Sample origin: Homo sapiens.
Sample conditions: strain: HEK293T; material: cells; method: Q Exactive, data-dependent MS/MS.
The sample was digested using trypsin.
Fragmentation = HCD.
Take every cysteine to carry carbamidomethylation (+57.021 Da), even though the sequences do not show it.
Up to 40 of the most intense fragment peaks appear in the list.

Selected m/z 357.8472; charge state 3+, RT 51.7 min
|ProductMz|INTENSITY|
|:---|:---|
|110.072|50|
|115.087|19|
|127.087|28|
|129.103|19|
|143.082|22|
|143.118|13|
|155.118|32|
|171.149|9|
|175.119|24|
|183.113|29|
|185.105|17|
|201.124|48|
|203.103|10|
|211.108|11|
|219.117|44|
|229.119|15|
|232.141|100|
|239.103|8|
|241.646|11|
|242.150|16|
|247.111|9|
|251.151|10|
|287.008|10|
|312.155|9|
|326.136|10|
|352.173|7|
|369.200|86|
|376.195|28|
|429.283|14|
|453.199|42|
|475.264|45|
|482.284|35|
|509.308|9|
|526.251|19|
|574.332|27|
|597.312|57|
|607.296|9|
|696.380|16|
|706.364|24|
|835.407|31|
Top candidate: M(ox)VEVDLHGR 0.99
Modified residues: oxidation on M1; Chemical formula: C44H74N14O15S; Mass error: +1.8 ppm; From protein: Peregrin (BRPF1, P55201)
Fragment matches: 110.072 (imm. H), 175.119 (y(1)), 183.113 (b(2)-64), 185.105 (y(3)^2), 201.124 (int(VE-28)), 211.108 (int(VE-18)), 219.117 (a(2)), 229.119 (int(VE)), 232.141 (y(2)), 241.646 (y(4)^2), 247.111 (b(2)), 251.151 (int(LH)), 312.155 (b(3)-64), 352.173 (prec-17^3), 369.200 (y(3)), 482.284 (y(4)), 526.251 (b(5)-64), 597.312 (y(5)), 696.380 (y(6))